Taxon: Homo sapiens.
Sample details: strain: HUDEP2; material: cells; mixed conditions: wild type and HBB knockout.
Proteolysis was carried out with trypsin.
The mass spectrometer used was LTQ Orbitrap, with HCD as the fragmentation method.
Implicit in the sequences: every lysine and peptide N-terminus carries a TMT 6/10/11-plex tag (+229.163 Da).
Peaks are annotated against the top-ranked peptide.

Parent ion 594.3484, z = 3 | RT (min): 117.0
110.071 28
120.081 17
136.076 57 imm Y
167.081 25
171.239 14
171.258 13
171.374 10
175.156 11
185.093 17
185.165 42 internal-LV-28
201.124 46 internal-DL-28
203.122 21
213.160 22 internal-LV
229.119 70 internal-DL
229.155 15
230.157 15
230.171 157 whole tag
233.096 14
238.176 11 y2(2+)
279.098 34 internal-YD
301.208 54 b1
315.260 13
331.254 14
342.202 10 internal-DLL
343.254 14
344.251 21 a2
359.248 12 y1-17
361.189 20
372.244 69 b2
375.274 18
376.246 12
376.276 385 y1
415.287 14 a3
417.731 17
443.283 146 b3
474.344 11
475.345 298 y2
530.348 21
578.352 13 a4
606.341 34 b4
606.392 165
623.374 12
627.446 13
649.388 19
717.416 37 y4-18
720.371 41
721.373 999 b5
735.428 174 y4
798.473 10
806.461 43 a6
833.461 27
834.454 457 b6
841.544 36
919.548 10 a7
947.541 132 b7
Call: AAAYDLLVEMVK (99%)
Modified residues: only the fixed ones; Molecular formula: C76[13C]8H139N15[15N]2O22S; Calculated mass: 1780.0210 Da; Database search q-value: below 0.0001; From protein: Ubiquitin carboxyl-terminal hydrolase 34 (USP34, Q70CQ2); Organism: Homo sapiens